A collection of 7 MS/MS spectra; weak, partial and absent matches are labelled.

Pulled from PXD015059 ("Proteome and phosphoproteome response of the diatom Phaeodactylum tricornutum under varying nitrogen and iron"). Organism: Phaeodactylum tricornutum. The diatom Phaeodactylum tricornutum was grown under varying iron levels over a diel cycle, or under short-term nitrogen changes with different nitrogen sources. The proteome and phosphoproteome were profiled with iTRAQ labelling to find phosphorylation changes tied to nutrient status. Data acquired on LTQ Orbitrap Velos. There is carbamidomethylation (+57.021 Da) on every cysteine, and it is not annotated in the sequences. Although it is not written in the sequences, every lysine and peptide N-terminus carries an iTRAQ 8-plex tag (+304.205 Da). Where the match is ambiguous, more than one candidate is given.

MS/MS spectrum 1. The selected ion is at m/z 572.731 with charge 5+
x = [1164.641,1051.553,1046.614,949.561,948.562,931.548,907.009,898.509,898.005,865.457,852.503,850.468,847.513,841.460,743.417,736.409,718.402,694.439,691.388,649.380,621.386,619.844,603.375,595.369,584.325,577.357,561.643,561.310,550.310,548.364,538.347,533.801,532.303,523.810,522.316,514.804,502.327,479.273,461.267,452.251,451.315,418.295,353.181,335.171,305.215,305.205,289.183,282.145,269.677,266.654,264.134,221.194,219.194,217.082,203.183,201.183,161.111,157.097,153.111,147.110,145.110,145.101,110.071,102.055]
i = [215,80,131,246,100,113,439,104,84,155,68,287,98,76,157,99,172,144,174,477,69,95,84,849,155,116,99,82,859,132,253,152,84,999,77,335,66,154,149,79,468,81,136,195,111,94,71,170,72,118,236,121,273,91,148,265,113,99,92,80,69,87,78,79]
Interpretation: SSAVSETSKVDLPPSAVGSK at M+1
Assignment confidence: 99%
Mods: only the fixed ones
Fragment matches:
523.810	y8++
550.310	b3
595.369	y3
649.380	b4
451.315	y1
907.009	b12++
514.804	y8-H2O++
850.468	b11++
538.347	y2
949.561	y7
264.134	PPS-H2O internal
718.402	b5-H2O
282.145	PPS internal
743.417	b9++
865.457	b6
479.273	b2
461.267	b2-H2O
694.439	y4
353.181	PPSA internal
1046.614	y8
577.357	y3-H2O
931.548	y7-H2O
305.215	intact tag
898.509	b12-NH3++
736.409	b5
157.097	VG internal
217.082	SE internal
532.303	b3-H2O
898.005	b12-H2O++
102.055	immonium E
452.251	PPSAV internal
522.316	a3
841.460	b11-H2O++
269.677	y2++
289.183	y3-H2O++
621.386	a4
852.503	y6

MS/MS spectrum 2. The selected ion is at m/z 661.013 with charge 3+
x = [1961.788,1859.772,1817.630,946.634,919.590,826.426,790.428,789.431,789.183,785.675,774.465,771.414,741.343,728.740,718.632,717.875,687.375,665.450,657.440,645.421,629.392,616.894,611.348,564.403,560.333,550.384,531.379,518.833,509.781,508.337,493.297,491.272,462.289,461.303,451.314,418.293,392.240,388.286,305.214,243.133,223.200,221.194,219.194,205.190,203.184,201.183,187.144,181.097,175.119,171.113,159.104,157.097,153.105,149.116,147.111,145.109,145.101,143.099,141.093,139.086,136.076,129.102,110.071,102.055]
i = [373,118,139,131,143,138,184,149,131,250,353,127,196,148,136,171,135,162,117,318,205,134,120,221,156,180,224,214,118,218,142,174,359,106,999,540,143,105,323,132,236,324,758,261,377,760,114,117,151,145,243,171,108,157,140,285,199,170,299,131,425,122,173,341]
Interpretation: SS[Phospho]VTIEDAETLK
Assignment confidence: 90%
Competing matches: SSVT[Phospho]IEDAETLK [5%]
Mods: phosphorylation on S2
Fragment matches, assuming the first:
451.314	y1
774.465	b5-H3PO4
102.055	immonium E
305.214	intact tag
564.403	y2
741.343	b4-H2O
665.450	y3
560.333	b3-H3PO4
392.240	b1

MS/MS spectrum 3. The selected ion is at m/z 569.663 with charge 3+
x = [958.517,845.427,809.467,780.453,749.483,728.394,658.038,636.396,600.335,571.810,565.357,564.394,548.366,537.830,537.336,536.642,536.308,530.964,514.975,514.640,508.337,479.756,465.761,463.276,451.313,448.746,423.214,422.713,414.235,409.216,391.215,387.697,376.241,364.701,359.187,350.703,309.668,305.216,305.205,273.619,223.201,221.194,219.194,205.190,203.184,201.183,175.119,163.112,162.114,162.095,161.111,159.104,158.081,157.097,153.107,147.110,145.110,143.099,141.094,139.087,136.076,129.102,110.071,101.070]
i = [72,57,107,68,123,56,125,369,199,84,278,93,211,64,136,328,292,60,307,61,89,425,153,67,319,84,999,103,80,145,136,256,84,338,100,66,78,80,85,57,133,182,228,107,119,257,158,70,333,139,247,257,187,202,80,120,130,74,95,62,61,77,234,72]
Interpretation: no reliable match

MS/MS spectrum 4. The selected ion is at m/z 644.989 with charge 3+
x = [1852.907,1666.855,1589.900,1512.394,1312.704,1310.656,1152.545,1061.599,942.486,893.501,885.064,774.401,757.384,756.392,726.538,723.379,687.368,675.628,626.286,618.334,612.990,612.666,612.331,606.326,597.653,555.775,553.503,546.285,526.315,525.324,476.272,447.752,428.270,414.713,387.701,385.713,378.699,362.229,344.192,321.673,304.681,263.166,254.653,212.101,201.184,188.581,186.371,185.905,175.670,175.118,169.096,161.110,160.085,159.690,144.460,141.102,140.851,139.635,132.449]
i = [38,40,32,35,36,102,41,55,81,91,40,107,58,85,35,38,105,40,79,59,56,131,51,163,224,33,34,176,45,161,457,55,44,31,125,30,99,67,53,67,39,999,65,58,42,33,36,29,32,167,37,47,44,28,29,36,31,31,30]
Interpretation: GNPNSPAPSTT[Phospho]PPRR
Assignment confidence: 95%
Mods: phosphorylation on T11
Fragment matches:
263.166	y4++
476.272	b2
175.118	y1
525.324	y4
774.401	b5
687.368	b4
1310.656	b11-H3PO4
893.501	y8-H3PO4
756.392	b5-H2O
942.486	b7
362.229	b1
254.653	y4-NH3++
757.384	b5-NH3
212.101	NP internal
612.331	precursor-H3PO4+++
428.270	y3
304.681	y5-H3PO4++
169.096	PA internal
141.102	PA-CO internal

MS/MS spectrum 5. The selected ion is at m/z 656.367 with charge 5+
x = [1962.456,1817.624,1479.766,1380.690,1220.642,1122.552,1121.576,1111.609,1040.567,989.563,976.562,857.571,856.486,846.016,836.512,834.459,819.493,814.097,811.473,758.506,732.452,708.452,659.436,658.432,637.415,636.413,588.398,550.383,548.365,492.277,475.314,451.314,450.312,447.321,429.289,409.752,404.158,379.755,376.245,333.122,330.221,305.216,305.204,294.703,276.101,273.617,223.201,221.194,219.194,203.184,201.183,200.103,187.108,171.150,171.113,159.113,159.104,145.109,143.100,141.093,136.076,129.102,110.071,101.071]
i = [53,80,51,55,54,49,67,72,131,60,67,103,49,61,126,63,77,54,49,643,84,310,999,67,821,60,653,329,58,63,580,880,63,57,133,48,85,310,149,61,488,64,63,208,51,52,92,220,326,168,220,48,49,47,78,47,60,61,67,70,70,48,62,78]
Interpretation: AVIAVVSDAQKDTASTAGM[Oxidation]QASVK at M+1
Assignment confidence: 98%
Mods: oxidation on M19
Fragment matches:
659.436	b4
451.314	y1
637.415	y3
588.398	b3
758.506	b5
475.314	b2
550.383	y2
708.452	y4
376.245	b1
1040.567	y7
836.512	y5
857.571	b6
404.158	AGM[Oxidation]Q internal
101.071	immonium Q
171.113	AV internal
1111.609	y8
976.562	y7-CH4SO
305.216	intact tag
492.277	y6++
333.122	GM[Oxidation]Q internal
846.016	b11++
989.563	b14++
447.321	a2
276.101	M[Oxidation]Q internal
187.108	VS internal
200.103	AQ internal
409.752	y5-H2O++
159.113	VS-CO internal

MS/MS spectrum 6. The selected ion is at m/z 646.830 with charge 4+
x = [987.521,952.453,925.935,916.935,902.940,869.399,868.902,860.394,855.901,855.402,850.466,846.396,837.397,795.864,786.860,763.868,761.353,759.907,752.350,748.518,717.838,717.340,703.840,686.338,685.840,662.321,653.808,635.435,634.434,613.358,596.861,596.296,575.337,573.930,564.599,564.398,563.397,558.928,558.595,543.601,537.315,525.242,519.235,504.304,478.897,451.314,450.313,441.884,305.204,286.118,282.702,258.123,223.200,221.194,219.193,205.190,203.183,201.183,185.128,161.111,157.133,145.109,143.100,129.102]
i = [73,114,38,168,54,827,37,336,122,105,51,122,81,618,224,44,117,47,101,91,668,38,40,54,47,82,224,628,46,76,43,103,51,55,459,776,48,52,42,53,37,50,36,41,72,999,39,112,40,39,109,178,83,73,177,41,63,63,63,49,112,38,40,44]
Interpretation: no peptide assigned

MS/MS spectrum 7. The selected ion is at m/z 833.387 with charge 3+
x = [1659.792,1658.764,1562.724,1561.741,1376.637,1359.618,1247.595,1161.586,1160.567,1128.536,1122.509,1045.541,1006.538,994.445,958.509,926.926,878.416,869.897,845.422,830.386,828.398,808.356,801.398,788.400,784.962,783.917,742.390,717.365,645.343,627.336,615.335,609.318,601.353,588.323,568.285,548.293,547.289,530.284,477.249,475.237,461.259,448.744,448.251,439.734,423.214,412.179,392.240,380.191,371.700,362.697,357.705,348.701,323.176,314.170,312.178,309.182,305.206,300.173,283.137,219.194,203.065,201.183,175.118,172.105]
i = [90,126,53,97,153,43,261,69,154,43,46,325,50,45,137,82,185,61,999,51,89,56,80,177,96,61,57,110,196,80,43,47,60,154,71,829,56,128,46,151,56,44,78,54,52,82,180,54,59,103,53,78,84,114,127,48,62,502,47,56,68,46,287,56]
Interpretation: SSS[Phospho]PPPGQESDSIGAELYHR
Assignment confidence: 70%
Competing matches: SS[Phospho]SPPPGQESDSIGAELYHR [25%]
Fragment matches, assuming the first:
845.422	y7
548.293	b3-H3PO4
1045.541	y9
175.118	y1
1247.595	y11
645.343	b4-H3PO4
878.416	y16++
392.240	b1
788.400	y6
588.323	y4
1160.567	y10
1376.637	y12
475.237	y3
958.509	y8
312.178	y2
1658.764	y15
314.170	AEL internal
717.365	y5
1561.741	y14
1659.792	y15 isotope
828.398	y7-NH3
412.179	PGQE internal
926.926	y17++
1161.586	y10 isotope
203.065	SD internal
305.206	intact tag
869.897	y16-NH3++
742.390	b5-H3PO4
461.259	b2-H2O
380.191	PPGQ internal
1562.724	y14 isotope
423.214	y7++
283.137	PGQ internal
1122.509	b8
477.249	PPPGQ internal
994.445	b7
1359.618	y12-NH3